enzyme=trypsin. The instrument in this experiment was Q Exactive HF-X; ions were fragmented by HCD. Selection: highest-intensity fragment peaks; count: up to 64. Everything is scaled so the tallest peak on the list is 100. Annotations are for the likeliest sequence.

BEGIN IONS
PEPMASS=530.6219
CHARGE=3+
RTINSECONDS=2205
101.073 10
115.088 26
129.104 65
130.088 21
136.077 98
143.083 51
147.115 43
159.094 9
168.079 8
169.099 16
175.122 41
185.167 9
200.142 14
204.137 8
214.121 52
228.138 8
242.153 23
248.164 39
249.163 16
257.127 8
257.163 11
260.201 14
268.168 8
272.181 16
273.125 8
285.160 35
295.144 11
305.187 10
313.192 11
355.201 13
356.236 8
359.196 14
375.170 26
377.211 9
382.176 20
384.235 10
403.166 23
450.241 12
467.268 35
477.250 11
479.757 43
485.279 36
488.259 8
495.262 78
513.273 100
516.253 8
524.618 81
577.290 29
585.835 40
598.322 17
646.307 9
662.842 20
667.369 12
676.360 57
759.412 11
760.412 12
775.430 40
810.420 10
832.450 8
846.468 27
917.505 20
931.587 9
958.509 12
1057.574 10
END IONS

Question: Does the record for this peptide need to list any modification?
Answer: No, none.

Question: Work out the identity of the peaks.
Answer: 147.115 y(1); 248.164 y(2); 377.211 y(3); 646.307 y(6); 958.509 y(9); 479.757 y(9)(2+); 1057.574 y(10); 585.835 y(11)(2+); 667.369 y(12)(2+); 257.127 b(3); 129.104 y(1)-H2O; 130.088 y(1)-NH3; 359.196 y(3)-H2O; 168.079 b(2)-H2O; 403.166 b(4)-NH3; 516.253 b(5)-NH3; 598.322 b(12)-H2O(2+); 662.842 b(13)-H2O(2+); 101.073 a(1); 524.618 p-H2O(3+); 136.077 imm Y

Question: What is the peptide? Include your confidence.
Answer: QGAYIVGVRPGDETK
Confidence in the match: 0.99
Likely co-fragmented peptide: AAAAVVSDDLK [z=2] - 143.083 b(2); 214.121 b(3); 260.201 y(2); 285.160 b(4); 577.290 y(5); 676.360 y(6); 775.430 y(7); 846.468 y(8); 917.505 y(9)